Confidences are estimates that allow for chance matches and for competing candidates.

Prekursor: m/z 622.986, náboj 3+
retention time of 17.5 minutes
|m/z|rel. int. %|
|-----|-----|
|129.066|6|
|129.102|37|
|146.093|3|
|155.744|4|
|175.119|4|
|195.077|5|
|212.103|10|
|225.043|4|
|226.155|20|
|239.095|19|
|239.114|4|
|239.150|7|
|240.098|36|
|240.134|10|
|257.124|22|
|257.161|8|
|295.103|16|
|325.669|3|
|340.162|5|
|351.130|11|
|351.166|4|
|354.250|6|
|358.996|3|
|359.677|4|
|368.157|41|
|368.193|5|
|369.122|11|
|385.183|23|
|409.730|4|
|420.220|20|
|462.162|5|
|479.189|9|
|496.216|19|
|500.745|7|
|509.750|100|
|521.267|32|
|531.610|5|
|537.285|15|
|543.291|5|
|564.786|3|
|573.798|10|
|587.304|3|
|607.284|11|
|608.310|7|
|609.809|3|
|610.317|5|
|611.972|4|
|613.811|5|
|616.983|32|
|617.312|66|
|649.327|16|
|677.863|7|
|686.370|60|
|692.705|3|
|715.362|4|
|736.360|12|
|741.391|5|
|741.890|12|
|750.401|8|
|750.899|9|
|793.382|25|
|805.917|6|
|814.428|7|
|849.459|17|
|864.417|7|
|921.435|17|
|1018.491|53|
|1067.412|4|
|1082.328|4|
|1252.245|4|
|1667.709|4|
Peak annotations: 175.12 -> y(1), 420.22 -> y(4), 521.27 -> y(5), 649.33 -> y(6), 736.36 -> y(7), 793.38 -> y(8), 864.42 -> y(9), 921.44 -> y(10), 1018.49 -> y(11), 509.75 -> y(11)++, 573.80 -> y(12)++, 686.37 -> y(14)++, 750.40 -> y(15)++, 814.43 -> y(16)++, 543.29 -> y(16)+++, 240.10 -> b(2), 368.16 -> b(3), 496.22 -> b(4), 849.46 -> b(7), 609.81 -> b(12)++, 359.68 -> y(7)-H2O++, 500.75 -> y(11)-H2O++, 564.79 -> y(12)-H2O++, 613.81 -> y(13)-NH3++, 677.86 -> y(14)-NH3++, 741.39 -> y(15)-H2O++, 741.89 -> y(15)-NH3++, 805.92 -> y(16)-NH3++, 351.13 -> b(3)-NH3, 479.19 -> b(4)-NH3, 607.28 -> b(5)-NH3, 715.36 -> b(14)-H2O++, 212.10 -> a(2), 340.16 -> a(3), 616.98 -> parent-H2O+++, 617.31 -> parent-NH3+++, 129.07 -> int(GA), 226.16 -> int(KP), 257.12 -> int(QQ), 257.16 -> int(QK), 354.25 -> int(KPK), 385.18 -> int(QQQ), 750.90 -> y(15)++ 13C
Peptide matches:
* [-17.0265]-QQQQKPKPGAGSQTGSTR 99%
Calculated mass: 1865.9344 Da; Cleavages seen: 13 of 17; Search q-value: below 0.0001; Measured neutral mass: 1865.936 Da; Stretches of unproven order: Q1-Q2, K5-P6, G15-T17

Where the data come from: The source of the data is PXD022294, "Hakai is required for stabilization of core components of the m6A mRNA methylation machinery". Taxonomy: Drosophila melanogaster. Conditions of this sample: strain: S2R+; material: cells; genotype: control knockdown (lacZ dsRNA). Cleavage enzyme: trypsin. The peptide ions were fragmented by HCD; the mass spectrometer was Q Exactive Plus.